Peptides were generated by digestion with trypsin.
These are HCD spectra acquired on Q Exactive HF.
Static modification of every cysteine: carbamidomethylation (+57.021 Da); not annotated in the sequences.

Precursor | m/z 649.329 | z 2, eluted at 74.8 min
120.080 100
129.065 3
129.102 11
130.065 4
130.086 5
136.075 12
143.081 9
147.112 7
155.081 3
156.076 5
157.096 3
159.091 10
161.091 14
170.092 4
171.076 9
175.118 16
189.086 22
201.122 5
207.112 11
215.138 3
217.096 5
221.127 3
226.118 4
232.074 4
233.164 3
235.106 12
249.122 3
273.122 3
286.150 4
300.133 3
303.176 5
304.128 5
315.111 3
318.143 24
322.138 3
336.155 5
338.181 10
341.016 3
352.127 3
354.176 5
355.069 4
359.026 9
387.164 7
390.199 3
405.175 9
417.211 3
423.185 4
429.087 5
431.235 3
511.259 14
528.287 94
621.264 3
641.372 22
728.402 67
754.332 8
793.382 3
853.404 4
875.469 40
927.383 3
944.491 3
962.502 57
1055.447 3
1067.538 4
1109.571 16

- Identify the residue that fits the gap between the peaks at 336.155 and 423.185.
  The observed gap, 87.030, agrees with the residue mass of serine (S), 87.032.

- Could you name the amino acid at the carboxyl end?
  R (arginine).

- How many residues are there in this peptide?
  11 amino acid residues.

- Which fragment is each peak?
  y1+ at 175.12, y2+ at 303.18, y3+ at 431.24, y4+ at 528.29, y5+ at 641.37, y6+ at 728.40, y7+ at 875.47, y8+ at 962.50, y9+ at 1109.57, b2+ at 189.09, b3+ at 336.16, b4+ at 423.19, y2-NH3+ at 286.15, y4-NH3+ at 511.26, y8-H2O+ at 944.49, b2-H2O+ at 171.08, b3-H2O+ at 318.14, b4-H2O+ at 405.18, a2+ at 161.09, int. SL at 201.12, int. FS-CO at 207.11, int. FS-H2O at 217.10, int. TF-CO at 221.13, int. PQ at 226.12, int. FS at 235.11, int. TF at 249.12, int. SFS-H2O at 304.13, int. SFS at 322.14, int. PQQ at 354.18, immonium F at 120.08

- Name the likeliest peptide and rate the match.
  {"STFSFSLPQQR": "confident, 99%"}

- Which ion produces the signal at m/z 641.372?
  m/z 641.372 represents y5+, namely the last 5 residues (LPQQR), charge 1+.

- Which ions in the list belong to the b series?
  b2, b3 and b4.

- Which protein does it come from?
  Proline rich 33 (Prr33, A0A571BD03), residues 111 to 121.

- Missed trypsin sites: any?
  The peptide contains none.